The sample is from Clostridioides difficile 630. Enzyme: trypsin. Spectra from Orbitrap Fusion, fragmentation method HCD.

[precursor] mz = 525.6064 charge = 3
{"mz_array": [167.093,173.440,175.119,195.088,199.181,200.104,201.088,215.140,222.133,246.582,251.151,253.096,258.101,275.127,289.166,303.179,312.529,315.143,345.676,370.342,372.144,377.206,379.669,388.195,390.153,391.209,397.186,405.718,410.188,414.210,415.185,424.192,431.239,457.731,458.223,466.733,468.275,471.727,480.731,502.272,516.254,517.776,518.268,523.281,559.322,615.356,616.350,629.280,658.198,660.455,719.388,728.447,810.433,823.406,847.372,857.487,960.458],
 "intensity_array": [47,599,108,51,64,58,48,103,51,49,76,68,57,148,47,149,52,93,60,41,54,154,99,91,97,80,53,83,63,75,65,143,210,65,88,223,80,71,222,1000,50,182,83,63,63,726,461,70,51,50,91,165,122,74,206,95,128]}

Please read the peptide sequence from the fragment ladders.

Converting the precursor at m/z 525.6064 (3+) to neutral mass gives 1573.797 Da.

From the C-terminus, the y series, with water plus one proton (19.018) as its origin:
y1 175.119: +156.101 = R
y? 303.179: +128.060 = a gap that may be Q, or A + G (this step gives no order)
y? 431.239: +128.060 = Q
y? 502.272: +71.033 = A
y? 615.356: +113.084 = L/I
y? 728.447: +113.091 = L/I
y? 857.487: +129.040 = E
The gap from the last y ion to the whole peptide (MH+) is 717.32, which corresponds to a gap that this step does not resolve

Starting from a proton (1.007), the b series reads from the N-terminus:
b2 275.127: +274.120 = a mass that would fit H + H
b3 390.153: +115.026 = D
b? 847.372: +457.219 = a gap that this step does not resolve
b? 960.458: +113.086 = L/I

Joining the ladders at b 390.153 and y 857.487: 328.17 = a gap that this step does not resolve

Putting the steps together: [gap 274.120]D[gap 328.17]ELLAQ[gap 128.060]R. This is not a full sequence. Any L could be I.

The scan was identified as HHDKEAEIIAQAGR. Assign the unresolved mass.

HH accounts for the 274.120 gap (calc. 274.118).
KEA accounts for the 328.17 gap (calc. 328.175).
AG accounts for the 128.060 gap (calc. 128.059).
The whole peptide comes to 1573.796 Da, against 1573.797 measured.

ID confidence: 99%
Ions assigned: {"y1": 175.119, "int AQ": 200.104, "int EA": 201.088, "int HD": 253.096, "b2": 275.127, "y3": 303.179, "b5-18(2+)": 315.143, "b3-18": 372.144, "b3": 390.153, "y4-17": 414.210, "b7-18(2+)": 415.185, "b7(2+)": 424.192, "y4": 431.239, "int KEAE": 458.223, "b8-18(2+)": 471.727, "b8(2+)": 480.731, "y5": 502.272, "y6": 615.356, "b5-18": 629.280, "y13(2+)": 719.388, "y7": 728.447, "b7": 847.372, "y8": 857.487, "b8": 960.458}